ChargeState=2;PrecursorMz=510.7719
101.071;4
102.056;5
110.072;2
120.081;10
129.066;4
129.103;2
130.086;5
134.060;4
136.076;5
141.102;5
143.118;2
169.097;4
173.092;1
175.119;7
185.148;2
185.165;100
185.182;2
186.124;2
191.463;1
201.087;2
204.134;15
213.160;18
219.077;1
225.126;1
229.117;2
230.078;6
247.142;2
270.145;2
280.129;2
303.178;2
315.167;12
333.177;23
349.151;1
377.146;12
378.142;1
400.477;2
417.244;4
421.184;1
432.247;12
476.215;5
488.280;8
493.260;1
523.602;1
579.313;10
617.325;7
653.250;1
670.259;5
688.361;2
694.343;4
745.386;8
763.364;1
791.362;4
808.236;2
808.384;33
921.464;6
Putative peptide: VINDFVEK(+57.02)
Confidence in the match: 0.45
Next best: VINDFVE(+57.02)K, 0.30
Positional isomers that this scan does not fully resolve.
Neutral mass: 1019.529 Da
Explained peaks (top candidate):
y1	204.134
y2	333.177
y3	432.247
y4	579.313
y5	694.343
y6	808.384
y7	921.464
b2	213.160
b6	688.361
y1-H2O	186.124
y2-H2O	315.167
y6-NH3	791.362
a2	185.165
int VE	229.117
int ND	230.078
int FV	247.142
int NDF	377.146
int NDFV	476.215
immonium E	102.056
immonium F	120.081

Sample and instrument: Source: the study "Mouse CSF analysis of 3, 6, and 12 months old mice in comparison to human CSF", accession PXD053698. The study covers Homo sapiens and Mus musculus. The study develops an improved cisterna magna sampling method that yields larger volumes of blood-free cerebrospinal fluid from individual mice. Mouse CSF from wild-type mice at 3, 6 and 12 months, including repeated sampling of the same mice, was profiled by label-free proteomics and compared with human CSF from subjects without neurological disease. Sample conditions: material: cerebrospinal fluid. The protease used was trypsin. Instrument used: Q Exactive. Fragmentation used: HCD.